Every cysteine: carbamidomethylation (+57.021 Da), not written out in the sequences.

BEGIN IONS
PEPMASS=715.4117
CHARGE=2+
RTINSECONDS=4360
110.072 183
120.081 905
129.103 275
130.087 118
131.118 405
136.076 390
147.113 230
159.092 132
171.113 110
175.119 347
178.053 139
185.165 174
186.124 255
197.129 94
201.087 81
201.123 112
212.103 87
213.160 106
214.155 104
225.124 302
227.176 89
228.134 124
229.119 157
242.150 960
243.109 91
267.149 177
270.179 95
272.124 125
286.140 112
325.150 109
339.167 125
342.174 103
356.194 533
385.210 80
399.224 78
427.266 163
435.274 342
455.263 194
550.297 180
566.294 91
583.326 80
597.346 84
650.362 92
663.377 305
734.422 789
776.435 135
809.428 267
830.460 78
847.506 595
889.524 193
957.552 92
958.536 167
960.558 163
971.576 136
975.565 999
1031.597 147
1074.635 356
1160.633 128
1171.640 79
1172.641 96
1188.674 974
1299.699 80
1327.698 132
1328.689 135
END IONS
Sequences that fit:
* LQNVQIALDFLR, probability 99%
Modifications: none
Calculated mass: 1428.8089 Da
Source protein: Plectin isoform X1 (plecb, A0A8M9PDC8)
Protein positions: 1494-1505
Peaks accounted for: 120.081: imm. F, 175.119: y1, 201.123: internal LD-CO, 214.155: a2, 225.124: b2-NH3, 228.134: internal VQ, 229.119: internal LD, 242.150: b2, 243.109: internal QN, 339.167: b3-NH3, 356.194: b3, 427.266: a4, 435.274: y3, 455.263: b4, 550.297: y4, 566.294: b5-NH3, 583.326: b5, 650.362: y11-NH3²⁺, 734.422: y6, 847.506: y7, 957.552: y8-H2O, 958.536: y8-NH3, 975.565: y8, 1074.635: y9, 1171.640: y10-NH3, 1172.641: y10-NH3 M+1, 1188.674: y10, 1299.699: y11-NH3

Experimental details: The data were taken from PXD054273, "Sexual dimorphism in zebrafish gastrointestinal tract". The biological source of the sample is Danio rerio. For digestion, trypsin was used. Peptides were fragmented with HCD and the spectra were recorded on Q Exactive HF.